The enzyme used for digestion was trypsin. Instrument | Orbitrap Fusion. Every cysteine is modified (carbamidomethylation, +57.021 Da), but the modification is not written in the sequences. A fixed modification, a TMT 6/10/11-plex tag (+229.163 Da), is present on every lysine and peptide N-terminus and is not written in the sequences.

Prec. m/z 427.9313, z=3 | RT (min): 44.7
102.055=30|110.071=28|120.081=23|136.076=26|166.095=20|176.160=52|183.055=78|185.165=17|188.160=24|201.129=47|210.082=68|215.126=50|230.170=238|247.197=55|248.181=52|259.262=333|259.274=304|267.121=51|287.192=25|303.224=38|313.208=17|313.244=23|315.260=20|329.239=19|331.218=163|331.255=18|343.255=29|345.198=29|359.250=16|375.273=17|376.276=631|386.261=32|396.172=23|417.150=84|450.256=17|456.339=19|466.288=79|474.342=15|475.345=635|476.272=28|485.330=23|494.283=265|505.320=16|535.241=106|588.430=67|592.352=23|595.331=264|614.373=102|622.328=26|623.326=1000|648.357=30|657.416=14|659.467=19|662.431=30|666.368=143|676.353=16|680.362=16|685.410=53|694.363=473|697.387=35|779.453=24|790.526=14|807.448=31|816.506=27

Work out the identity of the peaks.
y1 = 376.276, y2 = 475.345, y3 = 588.430, y4 = 659.467, b1 = 331.218, b2 = 494.283, b3 = 623.326, b4 = 694.363, b5 = 807.448, y1-NH3 = 359.250, b2-H2O = 476.272, b4-H2O = 676.353, a1 = 303.224, a2 = 466.288, a3 = 595.331, a4 = 666.368, a5 = 779.453, E immonium = 102.055, Y immonium = 136.076, cleaved tag = 230.170

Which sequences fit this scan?
TYEAIVK
ID confidence: 99%
Other contenders: none

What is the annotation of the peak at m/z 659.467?
The peak at m/z 659.467 is y4: the last 4 residues (AIVK), charge 1+.

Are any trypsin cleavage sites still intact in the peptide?
None were missed.

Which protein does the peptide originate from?
DNA-directed RNA polymerase subunit beta (rpoB, P37870), residues 1109 to 1115.

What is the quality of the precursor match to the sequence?
Referenced to the computed m/z of 427.9321, the error is -2.0 ppm.